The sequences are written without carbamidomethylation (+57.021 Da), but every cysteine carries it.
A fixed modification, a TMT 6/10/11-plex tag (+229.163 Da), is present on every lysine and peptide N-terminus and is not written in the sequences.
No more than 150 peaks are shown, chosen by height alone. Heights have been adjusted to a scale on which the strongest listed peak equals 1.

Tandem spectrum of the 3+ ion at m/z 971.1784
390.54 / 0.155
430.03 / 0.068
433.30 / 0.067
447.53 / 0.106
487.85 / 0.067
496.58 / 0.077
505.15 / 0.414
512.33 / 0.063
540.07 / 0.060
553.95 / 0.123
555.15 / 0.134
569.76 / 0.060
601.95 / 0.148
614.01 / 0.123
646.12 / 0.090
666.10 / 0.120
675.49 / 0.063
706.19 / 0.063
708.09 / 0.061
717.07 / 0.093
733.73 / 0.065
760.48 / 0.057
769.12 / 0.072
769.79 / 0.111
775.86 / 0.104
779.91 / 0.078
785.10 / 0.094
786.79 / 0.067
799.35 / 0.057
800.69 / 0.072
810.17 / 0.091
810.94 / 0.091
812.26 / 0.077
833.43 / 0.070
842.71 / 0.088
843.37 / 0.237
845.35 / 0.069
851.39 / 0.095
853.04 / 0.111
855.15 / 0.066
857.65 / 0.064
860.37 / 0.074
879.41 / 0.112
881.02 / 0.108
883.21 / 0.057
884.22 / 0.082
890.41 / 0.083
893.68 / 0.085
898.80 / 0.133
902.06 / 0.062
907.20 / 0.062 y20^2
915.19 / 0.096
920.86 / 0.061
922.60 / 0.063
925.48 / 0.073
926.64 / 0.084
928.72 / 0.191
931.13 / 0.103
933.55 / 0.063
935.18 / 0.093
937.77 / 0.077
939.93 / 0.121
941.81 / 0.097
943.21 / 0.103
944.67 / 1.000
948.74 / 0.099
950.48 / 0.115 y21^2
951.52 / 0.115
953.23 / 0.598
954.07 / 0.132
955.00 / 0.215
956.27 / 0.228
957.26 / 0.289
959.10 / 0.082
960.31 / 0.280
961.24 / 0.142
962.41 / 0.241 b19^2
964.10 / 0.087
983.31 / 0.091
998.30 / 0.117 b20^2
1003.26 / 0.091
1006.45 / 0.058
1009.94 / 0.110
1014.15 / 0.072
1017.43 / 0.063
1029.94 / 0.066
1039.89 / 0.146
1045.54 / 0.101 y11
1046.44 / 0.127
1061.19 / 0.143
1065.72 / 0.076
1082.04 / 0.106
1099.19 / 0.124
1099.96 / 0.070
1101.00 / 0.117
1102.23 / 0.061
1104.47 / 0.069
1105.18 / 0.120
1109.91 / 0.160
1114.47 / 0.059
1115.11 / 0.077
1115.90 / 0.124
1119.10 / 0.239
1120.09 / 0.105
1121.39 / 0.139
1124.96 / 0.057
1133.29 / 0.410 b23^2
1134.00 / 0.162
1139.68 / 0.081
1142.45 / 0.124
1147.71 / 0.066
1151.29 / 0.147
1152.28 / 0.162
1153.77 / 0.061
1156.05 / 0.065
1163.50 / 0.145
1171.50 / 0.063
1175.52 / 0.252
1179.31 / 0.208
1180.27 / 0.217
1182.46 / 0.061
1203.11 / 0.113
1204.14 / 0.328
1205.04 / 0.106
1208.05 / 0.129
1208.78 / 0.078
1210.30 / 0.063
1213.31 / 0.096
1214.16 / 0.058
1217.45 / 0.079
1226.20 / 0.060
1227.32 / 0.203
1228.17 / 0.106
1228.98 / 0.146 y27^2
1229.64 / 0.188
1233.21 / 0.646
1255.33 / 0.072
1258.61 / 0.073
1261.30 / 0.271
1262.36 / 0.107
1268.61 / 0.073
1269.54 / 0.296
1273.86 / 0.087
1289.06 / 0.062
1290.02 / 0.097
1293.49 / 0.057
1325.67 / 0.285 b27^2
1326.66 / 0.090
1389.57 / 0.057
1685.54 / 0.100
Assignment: LLEEAVAGSGAPGELDGAGAEAASALLSR
Probability: 0.90
Modified residues: only the fixed ones; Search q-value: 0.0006; Protein match: Transcription initiation factor TFIID subunit 5 (Taf5, Q8C092); Position in protein: 123-151; Protein's organism: Mus musculus; Order not shown by the fragments: L1-L2, E3-G8, G10-A18, E21-A23, S24-L27, S28-R29

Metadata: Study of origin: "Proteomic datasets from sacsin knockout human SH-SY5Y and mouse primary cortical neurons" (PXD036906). Derived from Mus musculus. Digestion protease: trypsin. Note that fragmentation was by CID. Fragments were measured at unit resolution, so match them within 0.5 m/z.